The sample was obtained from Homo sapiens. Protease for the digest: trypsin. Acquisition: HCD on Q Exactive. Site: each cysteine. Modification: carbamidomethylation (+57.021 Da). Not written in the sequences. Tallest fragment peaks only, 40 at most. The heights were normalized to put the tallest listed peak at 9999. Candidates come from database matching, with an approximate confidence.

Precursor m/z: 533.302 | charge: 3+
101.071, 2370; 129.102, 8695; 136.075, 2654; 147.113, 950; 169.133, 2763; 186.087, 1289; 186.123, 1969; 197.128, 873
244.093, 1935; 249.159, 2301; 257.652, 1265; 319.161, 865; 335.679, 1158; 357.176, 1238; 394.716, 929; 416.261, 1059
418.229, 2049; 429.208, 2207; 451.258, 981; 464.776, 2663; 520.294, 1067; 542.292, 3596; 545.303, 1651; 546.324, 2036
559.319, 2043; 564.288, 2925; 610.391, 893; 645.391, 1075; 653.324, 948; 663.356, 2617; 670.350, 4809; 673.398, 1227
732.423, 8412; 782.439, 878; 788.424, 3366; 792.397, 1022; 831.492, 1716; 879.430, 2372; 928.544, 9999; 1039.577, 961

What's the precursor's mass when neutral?
By the relation M = (m/z − 1.00728) × 3, M is 1596.884 Da.

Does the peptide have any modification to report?
No.

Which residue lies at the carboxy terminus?
Residue: lysine (K).

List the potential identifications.
GKGGEIQPVSVKVGDK (confident, 99%)

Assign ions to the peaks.
101.071 is imm(Q); 129.102 is y1-H2O; 147.113 is y1; 169.133 is PV-CO internal; 186.123 is b2; 197.128 is PV internal; 244.093 is GGE internal; 319.161 is y3; 335.679 is b7++; 357.176 is GGEI internal; 418.229 is y4; 429.208 is b5; 464.776 is y9++; 520.294 is y10-NH3++; 542.292 is b6; 546.324 is y5; 610.391 is PVSVKV internal; 645.391 is y6; 653.324 is b7-NH3; 670.350 is b7; 732.423 is y7; 831.492 is y8; 928.544 is y9; 1039.577 is y10-NH3

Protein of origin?
10 kDa heat shock protein, mitochondrial (HSPE1, P61604), residues 55 to 70.

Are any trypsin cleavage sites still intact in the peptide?
Uncut after K2 and K12; total 2.

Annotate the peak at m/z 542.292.
That's b6 at m/z 542.292, in other words the first 6 residues (GKGGEI), charge 1+.